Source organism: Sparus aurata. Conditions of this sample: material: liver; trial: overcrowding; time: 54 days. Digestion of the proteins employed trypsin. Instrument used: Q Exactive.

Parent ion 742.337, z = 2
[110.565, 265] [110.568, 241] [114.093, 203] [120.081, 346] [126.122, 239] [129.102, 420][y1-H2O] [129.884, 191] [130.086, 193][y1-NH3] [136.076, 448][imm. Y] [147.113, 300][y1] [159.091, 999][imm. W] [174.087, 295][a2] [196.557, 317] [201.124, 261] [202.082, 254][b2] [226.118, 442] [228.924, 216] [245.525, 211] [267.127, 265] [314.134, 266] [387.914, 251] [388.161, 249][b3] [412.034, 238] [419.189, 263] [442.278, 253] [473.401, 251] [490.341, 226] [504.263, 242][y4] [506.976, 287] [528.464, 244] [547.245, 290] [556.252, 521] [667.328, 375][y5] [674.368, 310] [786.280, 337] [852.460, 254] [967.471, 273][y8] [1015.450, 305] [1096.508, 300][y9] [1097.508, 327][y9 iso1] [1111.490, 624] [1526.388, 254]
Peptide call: NSWESNVYEDLK
Assignment confidence: 99%
Mods: none; Molecular formula: C65H94N16O24; Calculated monoisotopic mass: 1482.6627 Da; Intensity explained: 36%; Bond coverage: 6 of 11; Protein's organism: Sparus aurata; Measured neutral mass: 1482.659 Da